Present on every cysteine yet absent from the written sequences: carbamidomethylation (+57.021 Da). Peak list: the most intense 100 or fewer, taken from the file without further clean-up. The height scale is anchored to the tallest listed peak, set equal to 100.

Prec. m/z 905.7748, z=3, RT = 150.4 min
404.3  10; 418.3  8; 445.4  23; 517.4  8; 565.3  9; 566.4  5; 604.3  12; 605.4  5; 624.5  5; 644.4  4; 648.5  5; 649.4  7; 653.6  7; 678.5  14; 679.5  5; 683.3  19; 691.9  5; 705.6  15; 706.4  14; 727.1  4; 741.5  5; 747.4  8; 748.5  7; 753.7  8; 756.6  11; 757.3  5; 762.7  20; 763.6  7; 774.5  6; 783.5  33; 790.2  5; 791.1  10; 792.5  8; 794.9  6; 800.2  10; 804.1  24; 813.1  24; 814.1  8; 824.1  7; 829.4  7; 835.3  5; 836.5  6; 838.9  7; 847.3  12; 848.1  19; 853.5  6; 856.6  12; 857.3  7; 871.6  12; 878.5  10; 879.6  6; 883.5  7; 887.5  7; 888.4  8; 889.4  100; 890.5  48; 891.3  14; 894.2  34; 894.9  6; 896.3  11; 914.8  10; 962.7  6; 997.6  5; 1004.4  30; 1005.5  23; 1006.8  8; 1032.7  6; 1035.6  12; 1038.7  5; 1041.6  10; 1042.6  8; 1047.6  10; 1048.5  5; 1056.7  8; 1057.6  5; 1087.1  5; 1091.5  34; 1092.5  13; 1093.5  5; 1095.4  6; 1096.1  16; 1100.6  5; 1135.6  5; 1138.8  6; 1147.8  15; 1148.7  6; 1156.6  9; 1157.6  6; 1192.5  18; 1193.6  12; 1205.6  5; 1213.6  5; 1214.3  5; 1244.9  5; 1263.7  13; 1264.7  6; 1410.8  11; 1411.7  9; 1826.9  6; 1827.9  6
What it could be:
  DISPDGTHIVDLFLTSDPSTSINDR, probability 99%
Molecular formula: C116H183N31O44
Calculated monoisotopic mass: 2714.3035 Da
Precursor mass error: -0.3 ppm
Fragment annotation:
404.3: y3+
517.4: y4+
604.3: y5+
792.5: y7+
889.4: y8+
445.4: y8++
1004.4: y9+
1091.5: y10+
1192.5: y11+
653.6: y12++
783.5: y14++
1035.6: b10+
1263.7: b12+
1410.8: b13+
813.1: b15++
856.6: b16++
1826.9: b17+
962.7: b18++
1056.7: b20++
1156.6: b22++
1213.6: b23++
644.4: y12-H2O++
804.1: b15-H2O++
847.3: b16-H2O++
1047.6: b20-H2O++
1147.8: b22-H2O++
762.7: b14++ or y21-H2O+++
605.4: y5+ isotope
1005.5: y9+ isotope
1092.5: y10+ isotope
1193.6: y11+ isotope
1264.7: b12+ isotope
1411.7: b13+ isotope
1827.9: b17+ isotope

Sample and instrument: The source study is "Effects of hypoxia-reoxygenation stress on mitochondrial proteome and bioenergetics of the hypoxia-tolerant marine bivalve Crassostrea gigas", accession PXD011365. The sample was taken from Magallana gigas. Sample details: material: gill mitochondria; extract: phosphoprotein-enriched mitochondrial proteins. Digestion enzyme: trypsin. Dissociation method: CID. Fragment m/z values are accurate only to about 0.5.